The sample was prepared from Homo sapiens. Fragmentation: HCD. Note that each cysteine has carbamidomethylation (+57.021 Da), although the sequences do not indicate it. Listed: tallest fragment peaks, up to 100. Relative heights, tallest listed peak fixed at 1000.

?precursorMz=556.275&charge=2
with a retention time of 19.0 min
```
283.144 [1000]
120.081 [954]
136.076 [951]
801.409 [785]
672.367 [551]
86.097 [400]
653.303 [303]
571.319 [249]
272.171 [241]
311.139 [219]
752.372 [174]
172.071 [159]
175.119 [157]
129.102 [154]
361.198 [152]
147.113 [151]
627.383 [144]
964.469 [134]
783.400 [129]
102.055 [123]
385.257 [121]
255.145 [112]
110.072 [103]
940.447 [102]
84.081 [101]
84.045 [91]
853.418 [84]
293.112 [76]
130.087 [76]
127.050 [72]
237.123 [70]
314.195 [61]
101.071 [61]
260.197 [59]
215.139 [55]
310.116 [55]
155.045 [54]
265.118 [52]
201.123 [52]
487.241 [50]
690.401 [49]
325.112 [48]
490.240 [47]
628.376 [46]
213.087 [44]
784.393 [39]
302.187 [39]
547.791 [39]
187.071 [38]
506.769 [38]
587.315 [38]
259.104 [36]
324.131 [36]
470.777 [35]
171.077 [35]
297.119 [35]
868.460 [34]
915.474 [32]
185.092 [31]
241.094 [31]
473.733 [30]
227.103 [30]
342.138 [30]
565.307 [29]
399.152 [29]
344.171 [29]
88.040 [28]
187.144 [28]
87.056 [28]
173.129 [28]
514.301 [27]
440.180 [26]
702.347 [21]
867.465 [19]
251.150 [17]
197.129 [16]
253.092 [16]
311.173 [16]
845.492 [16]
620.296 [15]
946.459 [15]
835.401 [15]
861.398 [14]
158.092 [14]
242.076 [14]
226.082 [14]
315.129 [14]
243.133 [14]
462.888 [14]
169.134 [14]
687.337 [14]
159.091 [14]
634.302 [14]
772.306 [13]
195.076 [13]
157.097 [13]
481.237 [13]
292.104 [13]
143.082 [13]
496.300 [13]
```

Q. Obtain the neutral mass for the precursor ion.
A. With 1.00728 as the proton mass, (m/z − 1.00728) × 2 = 1110.535 Da.

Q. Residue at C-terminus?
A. The residue is arginine (R).

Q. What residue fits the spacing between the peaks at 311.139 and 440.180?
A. The two peaks differ by 129.041; this matches glutamate (E), residue mass 129.043.

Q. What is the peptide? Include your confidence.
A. FYETGEIPR
Match confidence: 0.99
Other possibilities: none found

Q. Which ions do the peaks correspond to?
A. 175.119 y1, 272.171 y2, 385.257 y3, 514.301 y4, 571.319 y5, 672.367 y6, 801.409 y7, 964.469 y8, 311.139 b2, 440.180 b3, 158.092 y1-NH3, 255.145 y2-NH3, 783.400 y7-H2O, 946.459 y8-H2O, 473.733 y8-H2O++, 283.144 a2, 187.071 internal GE, 215.139 internal EI-CO, 243.133 internal EI, 265.118 internal YE-CO, 293.112 internal YE, 84.045 E-H2O immonium, 86.097 L/I immonium, 102.055 E immonium, 120.081 F immonium, 136.076 Y immonium

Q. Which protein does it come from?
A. Nucleolar protein 56 (NOP56, O00567), residues 407 to 415.

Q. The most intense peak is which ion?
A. The peak at m/z 283.144 comes from a2, that is, the first 2 residues (FY), charge 1+, minus CO.